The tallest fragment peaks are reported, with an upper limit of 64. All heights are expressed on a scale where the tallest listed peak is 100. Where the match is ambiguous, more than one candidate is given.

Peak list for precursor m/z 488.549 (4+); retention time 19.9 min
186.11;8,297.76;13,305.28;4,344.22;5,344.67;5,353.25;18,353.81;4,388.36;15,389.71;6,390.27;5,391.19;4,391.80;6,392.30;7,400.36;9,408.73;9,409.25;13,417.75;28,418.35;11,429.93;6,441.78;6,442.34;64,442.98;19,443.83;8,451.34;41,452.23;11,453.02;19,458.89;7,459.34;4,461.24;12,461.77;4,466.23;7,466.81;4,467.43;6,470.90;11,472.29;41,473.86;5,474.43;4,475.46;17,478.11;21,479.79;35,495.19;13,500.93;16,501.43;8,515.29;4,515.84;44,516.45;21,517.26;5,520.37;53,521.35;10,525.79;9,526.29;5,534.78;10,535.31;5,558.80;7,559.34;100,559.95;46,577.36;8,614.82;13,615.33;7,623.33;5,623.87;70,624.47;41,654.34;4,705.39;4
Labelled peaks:
451.34 → y1 +K[TMTpro]
442.34 → y2^2 +K[TMTpro]
515.84 → y3^2 +F
559.34 → y4^2 +S
623.87 → y5^2 +E
478.11 → y7^3 +GQ
520.37 → b2 +SK[TMTpro]
577.36 → b3 +G
705.39 → b4 +Q
353.25 → b4^2
417.75 → b5^2 +E
461.24 → b6^2 +S
534.78 → b7^2 +F
408.73 → b5-18^2
525.79 → b7-18^2
452.23 → y1 iso1
521.35 → b2 iso1
Peptide candidates: {"SK[TMTpro]GQESFK[TMTpro]K[TMTpro]": "99%"}
Formula: C69[13C]21H150N16[15N]6O24
Bonds covered: 7 of 8
From protein: Nucleophosmin (NPM1, P06748)
Position in protein: 222-230

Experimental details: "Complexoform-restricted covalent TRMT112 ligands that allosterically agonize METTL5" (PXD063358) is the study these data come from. The material is from Homo sapiens. Experimental condition: strain: Ramos; material: cells; extract: streptavidin enrichment of probe-labelled proteins (protein-directed ABPP); method: TMT multiplex, MS3, Orbitrap; multiplexed conditions: DMSO or competitors FWG-1A, FWG-1B, FWG-2A, FWG-2B (50 µM, 3 h) followed by alkyne probes FWG-3A, FWG-3B, FWG-4A, FWG-4B (10 µM, 1 h); fraction: 08. The digesting enzyme was trypsin. For these spectra the fragmentation method was CID. Fragment m/z values are accurate only to about 0.5.